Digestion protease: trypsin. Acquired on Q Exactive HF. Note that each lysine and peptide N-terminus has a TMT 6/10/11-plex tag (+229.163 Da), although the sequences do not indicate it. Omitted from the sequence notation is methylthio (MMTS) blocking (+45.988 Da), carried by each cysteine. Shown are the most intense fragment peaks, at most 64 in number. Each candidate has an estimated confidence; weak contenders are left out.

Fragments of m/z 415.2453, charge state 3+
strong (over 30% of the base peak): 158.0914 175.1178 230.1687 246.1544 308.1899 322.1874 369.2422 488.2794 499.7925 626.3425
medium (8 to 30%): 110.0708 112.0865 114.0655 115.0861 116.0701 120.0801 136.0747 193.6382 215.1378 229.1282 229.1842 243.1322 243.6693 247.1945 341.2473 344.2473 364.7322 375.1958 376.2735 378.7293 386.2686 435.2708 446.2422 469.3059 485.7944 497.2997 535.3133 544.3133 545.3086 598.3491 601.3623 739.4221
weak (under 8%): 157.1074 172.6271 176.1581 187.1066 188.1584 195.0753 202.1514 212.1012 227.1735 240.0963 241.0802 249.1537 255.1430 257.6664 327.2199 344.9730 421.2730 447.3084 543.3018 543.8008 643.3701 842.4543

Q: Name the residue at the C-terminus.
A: R (arginine).

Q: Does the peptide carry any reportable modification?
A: Nope.

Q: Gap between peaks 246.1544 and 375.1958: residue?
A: A gap of 129.0414 fits glutamate (E), residue mass 129.0426.

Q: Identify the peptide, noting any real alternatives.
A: RQELLEAR - confident

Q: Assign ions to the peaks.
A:
m/z 112.0865: imm. R-17
m/z 157.1074: y1-18
m/z 158.0914: y1-17
m/z 175.1178: y1
m/z 193.6382: b1(2+)
m/z 215.1378: EL-28 internal
m/z 227.1735: LL internal
m/z 229.1282: y2-17
m/z 230.1687: whole tag
m/z 243.1322: EL internal
m/z 246.1544: y2
m/z 249.1537: b2-17(2+)
m/z 257.6664: b2(2+)
m/z 322.1874: b3(2+)
m/z 375.1958: y3
m/z 378.7293: b4(2+)
m/z 386.2686: b1
m/z 435.2708: b5(2+)
m/z 488.2794: y4
m/z 497.2997: b2-17
m/z 499.7925: b6(2+)
m/z 535.3133: b7(2+)
m/z 601.3623: y5
m/z 626.3425: b3-17
m/z 643.3701: b3
m/z 739.4221: b4-17

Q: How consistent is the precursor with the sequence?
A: From the calculated m/z, 415.2489, an error of -8.6 ppm follows.

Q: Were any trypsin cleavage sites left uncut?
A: Missed after R1; count 1.